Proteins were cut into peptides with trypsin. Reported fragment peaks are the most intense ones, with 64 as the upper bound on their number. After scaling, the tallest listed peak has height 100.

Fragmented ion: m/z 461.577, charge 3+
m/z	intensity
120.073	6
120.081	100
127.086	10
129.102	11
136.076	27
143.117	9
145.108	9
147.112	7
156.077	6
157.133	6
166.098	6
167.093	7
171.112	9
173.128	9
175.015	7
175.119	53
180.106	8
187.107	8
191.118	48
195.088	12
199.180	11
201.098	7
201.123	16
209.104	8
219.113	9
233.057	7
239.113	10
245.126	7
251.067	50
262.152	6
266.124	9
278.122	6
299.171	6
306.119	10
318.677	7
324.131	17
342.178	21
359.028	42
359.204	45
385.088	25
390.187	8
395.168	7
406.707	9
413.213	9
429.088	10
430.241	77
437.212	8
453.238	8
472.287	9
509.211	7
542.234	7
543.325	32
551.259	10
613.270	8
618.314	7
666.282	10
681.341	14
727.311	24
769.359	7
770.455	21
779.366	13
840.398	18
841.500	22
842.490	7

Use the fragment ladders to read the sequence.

A neutral mass of 1381.709 Da follows from the precursor at m/z 461.577 with charge 3+.

y-ion series, C-terminus onward, starting at 19.018 (water plus a proton):
y1 175.119: +156.101 = R
y2 262.152: +87.033 = S
y3 359.204: +97.052 = P
y4 430.241: +71.037 = A
y5 543.325: +113.084 = L/I
y7 770.455: +227.130 = a mass that would fit A + R, or L/I + N, or Q + V
y8 841.500: +71.045 = A
From the final y ion to the whole peptide (MH+): 541.22 = an unread stretch

In the b series, reading runs from the N-terminus and begins at a proton (1.007):
b2 219.113: +218.106 = a mass that would fit A + F
b 542.234: +323.121 = a mass that would fit H + W
b 613.270: +71.036 = A
b 727.311: +114.041 = N
b 840.398: +113.087 = L/I

So far the sequence reads [218.106][323.121]ANLLAPSR, with masses in place of the unread parts. Read L as L or I.

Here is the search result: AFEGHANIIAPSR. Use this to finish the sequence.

AF weighs 218.106, for the gap of 218.106.
EGH weighs 323.123, for the gap of 323.121.
Peptide mass: 1381.710 Da (calculated).

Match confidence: firm
Matched peaks:
120.081,F immonium
167.093,internal GH-CO
175.119,y1
180.106,y3(2+)
191.118,a2
195.088,internal GH
209.104,internal HA
219.113,b2
245.126,y2-NH3
262.152,y2
266.124,internal GHA
299.171,internal ANI
306.119,internal EGH-H2O
324.131,internal EGH
342.178,y3-NH3
359.204,y3
395.168,internal EGHA
413.213,y4-NH3
430.241,y4
542.234,b5
543.325,y5
613.270,b6
727.311,b7
770.455,y7
840.398,b8
841.500,y8